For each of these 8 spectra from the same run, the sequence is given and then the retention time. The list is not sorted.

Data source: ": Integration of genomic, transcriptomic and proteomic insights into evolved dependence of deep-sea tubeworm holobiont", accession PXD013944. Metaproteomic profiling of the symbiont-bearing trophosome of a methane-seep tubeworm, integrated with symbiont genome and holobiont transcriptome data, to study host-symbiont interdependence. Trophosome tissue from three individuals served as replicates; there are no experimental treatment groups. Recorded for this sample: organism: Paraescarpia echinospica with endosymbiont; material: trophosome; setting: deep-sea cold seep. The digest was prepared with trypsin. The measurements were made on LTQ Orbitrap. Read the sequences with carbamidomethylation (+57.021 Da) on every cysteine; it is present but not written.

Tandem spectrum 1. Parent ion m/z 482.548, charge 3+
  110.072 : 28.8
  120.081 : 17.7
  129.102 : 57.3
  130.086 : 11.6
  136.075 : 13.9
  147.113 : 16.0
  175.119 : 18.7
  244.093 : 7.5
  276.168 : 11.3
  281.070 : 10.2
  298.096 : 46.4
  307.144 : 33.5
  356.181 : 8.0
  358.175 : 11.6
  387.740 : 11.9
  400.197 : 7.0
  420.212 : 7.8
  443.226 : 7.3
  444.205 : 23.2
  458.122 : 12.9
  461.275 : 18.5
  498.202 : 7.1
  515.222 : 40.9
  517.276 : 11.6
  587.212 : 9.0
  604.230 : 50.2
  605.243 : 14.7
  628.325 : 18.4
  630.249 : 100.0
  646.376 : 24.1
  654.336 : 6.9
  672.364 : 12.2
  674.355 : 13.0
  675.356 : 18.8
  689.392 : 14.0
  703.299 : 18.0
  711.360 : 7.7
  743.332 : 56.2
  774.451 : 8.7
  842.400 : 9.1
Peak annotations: 147.11 [y1], 307.14 [y2], 444.21 [y3], 604.23 [y4], 703.30 [y5], 244.09 [b2], 400.20 [b3], 515.22 [b4], 630.25 [b5], 743.33 [b6], 842.40 [b7], 129.10 [y1-18], 130.09 [y1-17], 587.21 [y4-17], 498.20 [b4-17], 298.10 [int. CH], 110.07 [immonium H]
Sequences that fit:
1. DQRDDLVCHCK	0.99
Retention time: 18.0 min

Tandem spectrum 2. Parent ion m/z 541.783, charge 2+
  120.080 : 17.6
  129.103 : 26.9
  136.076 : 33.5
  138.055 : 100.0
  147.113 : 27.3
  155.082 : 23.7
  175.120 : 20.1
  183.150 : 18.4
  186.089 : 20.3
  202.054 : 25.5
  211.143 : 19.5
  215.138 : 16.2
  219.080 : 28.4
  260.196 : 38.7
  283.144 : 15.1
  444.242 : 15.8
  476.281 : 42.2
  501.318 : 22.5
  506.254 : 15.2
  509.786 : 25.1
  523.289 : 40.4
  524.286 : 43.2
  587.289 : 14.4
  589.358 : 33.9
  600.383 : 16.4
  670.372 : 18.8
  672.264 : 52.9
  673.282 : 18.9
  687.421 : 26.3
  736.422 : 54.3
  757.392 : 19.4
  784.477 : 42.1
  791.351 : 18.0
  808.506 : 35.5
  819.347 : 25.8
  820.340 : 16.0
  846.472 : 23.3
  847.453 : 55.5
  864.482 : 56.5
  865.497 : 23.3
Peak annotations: 147.11 [y1], 260.20 [y2], 589.36 [y5], 736.42 [y6], 864.48 [y7], 506.25 [y8^2+], 219.08 [b2], 129.10 [y1-18], 846.47 [y7-18], 847.45 [y7-17], 155.08 [b2-64], 120.08 [immonium F]
Sequences that fit:
1. AM[+15.9949]QFLSELK	0.99
Retention time: 44.2 min

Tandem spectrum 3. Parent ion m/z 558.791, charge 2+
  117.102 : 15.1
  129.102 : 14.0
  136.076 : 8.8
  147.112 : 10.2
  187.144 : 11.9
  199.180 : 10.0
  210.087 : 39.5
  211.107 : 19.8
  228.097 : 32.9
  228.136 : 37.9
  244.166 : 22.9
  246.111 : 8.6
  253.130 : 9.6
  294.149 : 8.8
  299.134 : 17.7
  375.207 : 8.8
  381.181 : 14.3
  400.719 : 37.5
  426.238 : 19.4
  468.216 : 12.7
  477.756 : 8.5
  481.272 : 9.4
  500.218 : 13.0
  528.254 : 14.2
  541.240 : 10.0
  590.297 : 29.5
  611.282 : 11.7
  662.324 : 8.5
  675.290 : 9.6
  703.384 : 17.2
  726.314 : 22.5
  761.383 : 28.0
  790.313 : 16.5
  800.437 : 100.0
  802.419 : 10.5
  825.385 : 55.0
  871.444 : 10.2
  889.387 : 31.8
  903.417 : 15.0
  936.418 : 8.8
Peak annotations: 147.11 [y1], 244.17 [y2], 375.21 [y3], 590.30 [y5], 703.38 [y6], 800.44 [y7], 400.72 [y7^2+], 246.11 [b3], 129.10 [y1-18], 477.76 [y9-18^2+], 228.10 [b3-18], 299.13 [b4-18], 426.24 [int. PLSQ]
Sequences that fit:
1. GSTAPLSQMPK	0.99
Retention time: 26.2 min

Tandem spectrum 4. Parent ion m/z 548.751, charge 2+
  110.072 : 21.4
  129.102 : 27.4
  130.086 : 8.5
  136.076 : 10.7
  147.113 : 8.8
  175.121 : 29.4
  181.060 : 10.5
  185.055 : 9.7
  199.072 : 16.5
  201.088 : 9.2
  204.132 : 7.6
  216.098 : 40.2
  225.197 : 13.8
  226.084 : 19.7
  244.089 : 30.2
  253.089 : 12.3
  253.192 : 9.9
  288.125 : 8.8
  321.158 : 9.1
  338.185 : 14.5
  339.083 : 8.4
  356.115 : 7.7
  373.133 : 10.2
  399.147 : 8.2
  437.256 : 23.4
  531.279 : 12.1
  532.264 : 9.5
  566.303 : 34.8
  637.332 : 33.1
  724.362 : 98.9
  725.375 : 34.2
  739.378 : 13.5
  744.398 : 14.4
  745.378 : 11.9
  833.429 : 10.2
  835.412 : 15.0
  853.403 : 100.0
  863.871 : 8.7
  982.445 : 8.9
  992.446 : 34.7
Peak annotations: 175.12 [y1], 338.19 [y2], 437.26 [y3], 566.30 [y4], 637.33 [y5], 724.36 [y6], 853.40 [y7], 982.45 [y8], 244.09 [b2], 373.13 [b3], 321.16 [y2-17], 226.08 [b2-18], 356.12 [b3-17], 216.10 [a2], 201.09 [int. AE], 136.08 [immonium Y]
Sequences that fit:
1. NEESAEVYR	0.99
Retention time: 19.2 min

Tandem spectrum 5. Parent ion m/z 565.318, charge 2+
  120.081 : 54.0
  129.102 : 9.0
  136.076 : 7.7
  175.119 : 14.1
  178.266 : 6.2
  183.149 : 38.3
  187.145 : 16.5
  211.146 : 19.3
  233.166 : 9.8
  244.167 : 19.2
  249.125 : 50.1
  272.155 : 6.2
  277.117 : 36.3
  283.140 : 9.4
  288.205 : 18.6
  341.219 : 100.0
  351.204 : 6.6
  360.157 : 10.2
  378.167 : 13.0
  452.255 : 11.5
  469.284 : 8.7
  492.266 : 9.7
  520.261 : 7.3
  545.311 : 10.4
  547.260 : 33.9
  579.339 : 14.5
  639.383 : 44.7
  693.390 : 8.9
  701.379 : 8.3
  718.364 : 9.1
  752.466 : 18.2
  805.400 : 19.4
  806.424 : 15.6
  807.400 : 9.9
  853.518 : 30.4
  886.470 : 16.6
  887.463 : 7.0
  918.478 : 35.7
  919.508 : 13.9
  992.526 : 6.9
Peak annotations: 244.17 [y2], 341.22 [y3], 469.28 [y4], 639.38 [y6], 752.47 [y7], 853.52 [y8], 277.12 [b2], 378.17 [b3], 886.47 [b8], 129.10 [y1-18], 452.26 [y4-17], 360.16 [b3-18], 249.13 [a2], 120.08 [immonium F]
Sequences that fit:
1. FETLGIQPPK	0.99
Retention time: 48.1 min

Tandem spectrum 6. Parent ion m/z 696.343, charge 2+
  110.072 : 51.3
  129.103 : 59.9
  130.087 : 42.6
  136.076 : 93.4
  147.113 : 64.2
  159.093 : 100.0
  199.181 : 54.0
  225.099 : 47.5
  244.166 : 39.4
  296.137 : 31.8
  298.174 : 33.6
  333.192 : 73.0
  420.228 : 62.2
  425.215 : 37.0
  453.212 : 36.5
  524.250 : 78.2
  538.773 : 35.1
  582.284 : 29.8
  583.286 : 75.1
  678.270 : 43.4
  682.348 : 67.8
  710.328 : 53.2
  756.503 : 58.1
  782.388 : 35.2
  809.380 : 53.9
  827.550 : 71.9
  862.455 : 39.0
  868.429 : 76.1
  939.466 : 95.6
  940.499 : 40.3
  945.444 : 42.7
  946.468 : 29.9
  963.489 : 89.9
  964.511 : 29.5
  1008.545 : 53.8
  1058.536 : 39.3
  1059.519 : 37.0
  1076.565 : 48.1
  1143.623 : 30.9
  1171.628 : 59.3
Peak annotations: 147.11 [y1], 333.19 [y2], 420.23 [y3], 583.29 [y4], 682.35 [y5], 868.43 [y6], 939.47 [y7], 538.77 [y8^2+], 582.28 [y9^2+], 453.21 [b4], 524.25 [b5], 710.33 [b6], 809.38 [b7], 129.10 [y1-18], 130.09 [y1-17], 1058.54 [y8-18], 1059.52 [y8-17], 425.22 [a4], 225.10 [int. SH], 296.14 [int. SHA], 110.07 [immonium H], 136.08 [immonium Y], 159.09 [immonium W]
Sequences that fit:
1. LDSHAWVYSWK	0.99
Retention time: 57.1 min

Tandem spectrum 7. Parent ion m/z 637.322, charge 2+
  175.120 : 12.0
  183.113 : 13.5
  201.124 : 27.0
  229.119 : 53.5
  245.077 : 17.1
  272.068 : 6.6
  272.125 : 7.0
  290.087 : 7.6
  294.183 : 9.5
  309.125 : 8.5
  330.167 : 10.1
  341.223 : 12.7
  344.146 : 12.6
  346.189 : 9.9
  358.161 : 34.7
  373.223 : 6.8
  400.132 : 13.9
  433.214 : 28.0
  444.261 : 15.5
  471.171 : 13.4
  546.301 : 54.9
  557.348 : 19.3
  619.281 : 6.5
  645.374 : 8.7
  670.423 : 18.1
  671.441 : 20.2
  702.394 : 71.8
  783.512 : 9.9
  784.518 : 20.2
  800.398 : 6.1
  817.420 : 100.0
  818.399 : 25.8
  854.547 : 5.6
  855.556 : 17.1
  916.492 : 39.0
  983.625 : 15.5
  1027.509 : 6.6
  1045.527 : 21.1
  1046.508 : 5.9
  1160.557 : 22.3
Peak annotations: 175.12 [y1], 346.19 [y3], 433.21 [y4], 546.30 [y5], 645.37 [y6], 702.39 [y7], 817.42 [y8], 916.49 [y9], 1045.53 [y10], 1160.56 [y11], 229.12 [b2], 358.16 [b3], 800.40 [y8-17], 1027.51 [y10-18], 201.12 [a2], 330.17 [a3], 245.08 [int. DE], 272.13 [int. VDG], 344.15 [int. DEV]
Sequences that fit:
1. LDEVDGVLSGNR	0.99
Probably co-isolated: ECQALILAPTR (2+, m/z 636.35): 373.22 [y3], 444.26 [y4], 670.42 [y6], 783.51 [y7], 854.55 [y8]
Retention time: 43.3 min

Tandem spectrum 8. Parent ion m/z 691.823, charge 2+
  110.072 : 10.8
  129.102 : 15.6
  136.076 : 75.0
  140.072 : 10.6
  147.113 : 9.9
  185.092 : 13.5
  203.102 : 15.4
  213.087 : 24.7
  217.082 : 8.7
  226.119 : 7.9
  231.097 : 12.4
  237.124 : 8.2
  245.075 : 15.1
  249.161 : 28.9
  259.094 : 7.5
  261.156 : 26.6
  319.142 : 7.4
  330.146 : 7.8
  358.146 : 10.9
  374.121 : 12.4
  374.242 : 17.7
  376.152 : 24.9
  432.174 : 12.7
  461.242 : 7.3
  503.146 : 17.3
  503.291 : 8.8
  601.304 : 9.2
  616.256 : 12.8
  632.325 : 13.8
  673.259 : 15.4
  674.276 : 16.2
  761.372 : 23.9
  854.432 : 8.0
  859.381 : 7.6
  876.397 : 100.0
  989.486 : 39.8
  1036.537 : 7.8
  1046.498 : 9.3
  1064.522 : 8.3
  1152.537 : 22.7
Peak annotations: 147.11 [y1], 261.16 [y2], 374.24 [y3], 503.29 [y4], 632.33 [y5], 761.37 [y6], 876.40 [y7], 989.49 [y8], 1152.54 [y9], 231.10 [b2], 129.10 [y1-18], 859.38 [y7-17], 213.09 [b2-18], 376.15 [b3-18], 203.10 [a2], 259.09 [int. EE], 374.12 [int. DEE], 136.08 [immonium Y]
Sequences that fit:
1. ETYIDEEELNK	0.99
Retention time: 38.0 min